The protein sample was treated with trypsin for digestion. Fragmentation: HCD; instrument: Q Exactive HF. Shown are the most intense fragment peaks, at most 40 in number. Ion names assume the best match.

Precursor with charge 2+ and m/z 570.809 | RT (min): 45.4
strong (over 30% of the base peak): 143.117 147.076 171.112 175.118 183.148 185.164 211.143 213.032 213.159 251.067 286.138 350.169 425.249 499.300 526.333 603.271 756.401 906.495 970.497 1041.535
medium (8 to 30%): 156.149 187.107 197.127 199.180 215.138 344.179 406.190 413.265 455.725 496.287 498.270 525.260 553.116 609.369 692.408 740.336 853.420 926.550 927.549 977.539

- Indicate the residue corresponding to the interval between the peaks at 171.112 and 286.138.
  The peaks are 115.026 apart, matching aspartate (D) with residue mass 115.027.

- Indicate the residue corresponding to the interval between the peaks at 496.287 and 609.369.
  The spacing of 113.082 matches leucine or isoleucine (L/I), whose residue mass is 113.084.

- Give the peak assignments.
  {"425.249": "y4", "496.287": "y5 +A", "609.369": "y6 +I", "756.401": "y7 +M[+15.9949]", "970.497": "y9 +DV", "1041.535": "y10 +A", "171.112": "b2 +VA", "286.138": "b3 +D", "853.420": "b8", "455.725": "b9 2+ +G", "213.159": "y2-H2O", "692.408": "y7-CH4SO", "906.495": "y9-CH4SO", "977.539": "y10-CH4SO", "143.117": "a2"}

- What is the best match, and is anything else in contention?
  VADVM[+15.9949]IAHGIV
Confidence: 0.99

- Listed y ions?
  y4, y5, y6, y7, y9 and y10.

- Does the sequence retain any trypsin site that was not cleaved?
  No missed sites.